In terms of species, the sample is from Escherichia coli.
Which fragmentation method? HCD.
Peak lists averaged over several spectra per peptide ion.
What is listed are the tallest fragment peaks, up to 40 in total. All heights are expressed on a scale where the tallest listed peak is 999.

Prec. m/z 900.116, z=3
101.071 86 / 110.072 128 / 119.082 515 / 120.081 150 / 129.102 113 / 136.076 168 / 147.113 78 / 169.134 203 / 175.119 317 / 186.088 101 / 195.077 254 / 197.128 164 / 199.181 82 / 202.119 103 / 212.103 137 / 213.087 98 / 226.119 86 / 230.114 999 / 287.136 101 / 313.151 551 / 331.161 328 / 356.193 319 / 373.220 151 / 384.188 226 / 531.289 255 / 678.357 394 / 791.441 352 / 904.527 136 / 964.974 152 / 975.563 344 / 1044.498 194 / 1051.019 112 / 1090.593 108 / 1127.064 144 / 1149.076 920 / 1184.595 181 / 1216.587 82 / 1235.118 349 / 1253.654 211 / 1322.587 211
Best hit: TQTAPVATPQELADYDAIIFGTPTR with a sodium ion in place of a proton (+21.982 Da) (unlocalised)
Match confidence: 99%
Not ruled out: none
Fragment annotation: 230.114 is b2, 1149.076 is y21++, 313.151 is b3-H2O, 678.357 is y6, 791.441 is y7, 1235.118 is y23++, 975.563 is y9, 331.161 is b3, 356.193 is y3-NH3, 175.119 is y1, 531.289 is y5, 384.188 is b4-H2O, 1253.654 is y11, 169.134 is int(PV-CO), 1184.595 is y22++, 136.076 is imm Y, 197.128 is int(PV), 964.974 is y17++, 373.220 is y3, 120.081 is imm F, 212.103 is b2-H2O, 904.527 is y8, 1051.019 is y19++, 1090.593 is y10, 202.119 is a2, 213.087 is b2-NH3, 101.071 is imm Q, 226.119 is int(PQ)